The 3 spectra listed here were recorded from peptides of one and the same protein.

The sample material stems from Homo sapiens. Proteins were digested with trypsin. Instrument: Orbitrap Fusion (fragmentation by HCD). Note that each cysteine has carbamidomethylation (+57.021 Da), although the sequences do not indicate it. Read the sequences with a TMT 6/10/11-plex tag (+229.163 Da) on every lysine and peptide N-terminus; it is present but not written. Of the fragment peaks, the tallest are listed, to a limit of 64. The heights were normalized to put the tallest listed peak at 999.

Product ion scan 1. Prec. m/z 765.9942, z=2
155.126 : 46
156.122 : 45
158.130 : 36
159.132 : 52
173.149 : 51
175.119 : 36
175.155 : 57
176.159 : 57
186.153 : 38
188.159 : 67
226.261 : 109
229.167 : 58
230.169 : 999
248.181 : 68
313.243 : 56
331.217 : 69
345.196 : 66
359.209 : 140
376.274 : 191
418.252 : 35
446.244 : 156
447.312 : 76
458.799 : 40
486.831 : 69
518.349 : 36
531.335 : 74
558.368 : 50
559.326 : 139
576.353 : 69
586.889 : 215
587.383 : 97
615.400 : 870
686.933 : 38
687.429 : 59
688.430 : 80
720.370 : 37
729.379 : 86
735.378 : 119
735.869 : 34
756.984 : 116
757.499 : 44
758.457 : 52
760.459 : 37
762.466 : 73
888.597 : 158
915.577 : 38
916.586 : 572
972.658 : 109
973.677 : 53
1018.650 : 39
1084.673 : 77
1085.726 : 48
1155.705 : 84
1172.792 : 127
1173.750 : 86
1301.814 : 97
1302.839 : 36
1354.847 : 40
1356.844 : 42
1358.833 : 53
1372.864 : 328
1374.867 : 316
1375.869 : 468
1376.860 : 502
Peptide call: ESLKPAAK
Confidence: 0.99
Alternative assignments: none
Annotated peaks:
ion	m/z
whole tag	230.169
y4	615.400
b4	916.586
y7^2+	586.889
y1	376.274
b2	446.244
b1	359.209
b3	559.326
p-H2O^2+	756.984
y5	972.658
b7	1155.705
b6	1084.673
y2	447.312
a3	531.335
a1	331.217
y5^2+	486.831
b4^2+	458.799
y3	518.349
a2	418.252

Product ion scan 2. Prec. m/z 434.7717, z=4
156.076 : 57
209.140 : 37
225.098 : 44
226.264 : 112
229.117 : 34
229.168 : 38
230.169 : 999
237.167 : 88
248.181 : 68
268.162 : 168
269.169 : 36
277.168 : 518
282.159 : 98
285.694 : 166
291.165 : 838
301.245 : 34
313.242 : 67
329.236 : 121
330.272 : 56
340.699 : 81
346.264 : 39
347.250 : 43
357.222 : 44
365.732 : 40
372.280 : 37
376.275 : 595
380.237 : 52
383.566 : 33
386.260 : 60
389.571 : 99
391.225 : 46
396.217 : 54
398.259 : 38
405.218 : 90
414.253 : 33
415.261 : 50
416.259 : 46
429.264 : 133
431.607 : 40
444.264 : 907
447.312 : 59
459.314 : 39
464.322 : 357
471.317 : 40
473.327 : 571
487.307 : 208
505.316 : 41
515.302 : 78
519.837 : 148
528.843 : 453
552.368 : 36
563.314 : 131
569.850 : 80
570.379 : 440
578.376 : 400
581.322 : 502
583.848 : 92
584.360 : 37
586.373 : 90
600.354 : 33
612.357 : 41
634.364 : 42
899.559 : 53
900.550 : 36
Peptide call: VN[Deamidated]HVEKPPK
Confidence: 0.99
Alternative assignments: none
Annotated peaks:
ion	m/z
whole tag	230.169
b2	444.264
b3^2+	291.165
y1	376.275
y2	473.327
b3	581.322
y5^2+	528.843
y3	570.379
y6^2+	578.376
y4^2+	464.322
internal EK	487.307
y3^2+	285.694
y5-H2O^2+	519.837
b3-H2O	563.314
b1	329.236
b6^3+	389.571
b3-H2O^2+	282.159
b6^2+	583.848
b5^2+	405.218
internal VEK	586.373
y2^2+	237.167
b4^2+	340.699
b5-H2O^2+	396.217
y7^3+	431.607
internal EK-CO	459.314
internal EKP	584.360
y3-H2O	552.368
internal VE	229.117
a1	301.245

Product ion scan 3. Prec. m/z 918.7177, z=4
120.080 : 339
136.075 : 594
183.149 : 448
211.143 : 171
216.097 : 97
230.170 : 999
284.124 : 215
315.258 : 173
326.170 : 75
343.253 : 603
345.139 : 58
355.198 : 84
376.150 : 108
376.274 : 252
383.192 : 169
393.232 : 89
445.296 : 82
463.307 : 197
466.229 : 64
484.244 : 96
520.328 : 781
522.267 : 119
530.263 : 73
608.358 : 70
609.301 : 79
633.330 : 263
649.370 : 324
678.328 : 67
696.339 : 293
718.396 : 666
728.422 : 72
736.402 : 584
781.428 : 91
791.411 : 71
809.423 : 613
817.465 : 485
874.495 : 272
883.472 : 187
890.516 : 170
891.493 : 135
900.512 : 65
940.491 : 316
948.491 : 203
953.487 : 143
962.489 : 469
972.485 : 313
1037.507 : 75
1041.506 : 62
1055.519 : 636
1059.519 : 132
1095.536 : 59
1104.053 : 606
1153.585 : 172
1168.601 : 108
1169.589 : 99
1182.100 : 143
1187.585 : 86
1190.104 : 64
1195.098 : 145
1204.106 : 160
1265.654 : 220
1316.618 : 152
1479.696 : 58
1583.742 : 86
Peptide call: YESSLYSQEYSKPADVTPLN[Deamidated]GFSEGSK
Confidence: 0.99
Alternative assignments: none
Annotated peaks:
ion	m/z
whole tag	230.170
y3	520.328
y5-H2O	718.396
y8	1055.519
b5	809.423
b15^2+	1104.053
imm Y	136.075
y5	736.402
b12^2+	962.489
internal PL-CO	183.149
imm F	120.080
y4	649.370
y7	940.491
b6	972.485
b4	696.339
y10^2+	633.330
y1	376.274
y10	1265.654
internal PAD	284.124
y2	463.307
y6	883.472
b16^2+	1153.585
internal PL	211.143
internal PADV	383.192
b17^2+	1204.106
b9	1316.618
b17-H2O^2+	1195.098
b12-H2O^2+	953.487
b7	1059.519
y9	1168.601
internal SQ	216.097
a5	781.428
b1	393.232
b8	1187.585
y2-H2O	445.296
b3	609.301
internal PLN[Deamidated]	326.170
y8-H2O	1037.507
internal PLN[Deamidated]GF	530.263
b5-H2O	791.411
internal YSK	608.358
b4-H2O	678.328
b7-H2O	1041.506
b15-NH3^2+	1095.536
internal SQE	345.139

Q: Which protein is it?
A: Microtubule-associated protein 1B (MAP1B, P46821).